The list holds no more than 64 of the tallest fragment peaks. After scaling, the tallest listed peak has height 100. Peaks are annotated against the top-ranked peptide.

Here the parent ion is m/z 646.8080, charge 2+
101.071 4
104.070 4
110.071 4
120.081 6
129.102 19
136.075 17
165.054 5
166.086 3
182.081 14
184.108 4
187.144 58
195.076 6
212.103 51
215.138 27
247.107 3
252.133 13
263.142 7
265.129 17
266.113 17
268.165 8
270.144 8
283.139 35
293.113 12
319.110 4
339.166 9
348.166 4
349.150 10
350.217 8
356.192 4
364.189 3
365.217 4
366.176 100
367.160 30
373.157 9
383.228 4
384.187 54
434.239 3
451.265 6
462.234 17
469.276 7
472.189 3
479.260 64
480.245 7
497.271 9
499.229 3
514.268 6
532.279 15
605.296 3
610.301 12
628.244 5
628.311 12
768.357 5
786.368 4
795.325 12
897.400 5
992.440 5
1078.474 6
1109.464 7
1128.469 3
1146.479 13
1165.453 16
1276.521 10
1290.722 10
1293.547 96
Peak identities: 182.081 y1 +Y, 786.368 y6, 1078.474 y8 +YE, 215.138 b2 +TI, 293.113 y2-H2O, 768.357 y6-H2O, 897.400 y7-H2O, 187.144 a2, 136.075 Imm-Y
Ranking:
1) TIYESKM(+15.99)IEY, good
Modifications: oxidation on M7 | Formula: C58H89N11O20S | Monoisotopic mass: 1291.6006 Da | Precursor error: +0.7 ppm | Intensity explained: 16% | Backbone bonds with an ion: 3 of 9 | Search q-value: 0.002 | Species: Homo sapiens | Observed mass: 1291.601 Da | Residues whose order the peaks leave open: T1-I2, Y3-E4, S5-E9

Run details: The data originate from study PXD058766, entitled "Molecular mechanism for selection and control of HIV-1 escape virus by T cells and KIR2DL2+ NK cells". The study covers Homo sapiens and Human immunodeficiency virus 1. Recorded for this sample: strain: CD4.221-C*12:02; material: B lymphoblastoid cells; treatment: HIV-1 NL4-3 infection; genotype: virus wild type; time: 3 days post infection; extract: HLA class I peptides (W6/32 immunoprecipitation); fraction: odd fraction pool. No protease digestion was performed before the peptides were measured. Run on Q Exactive HF.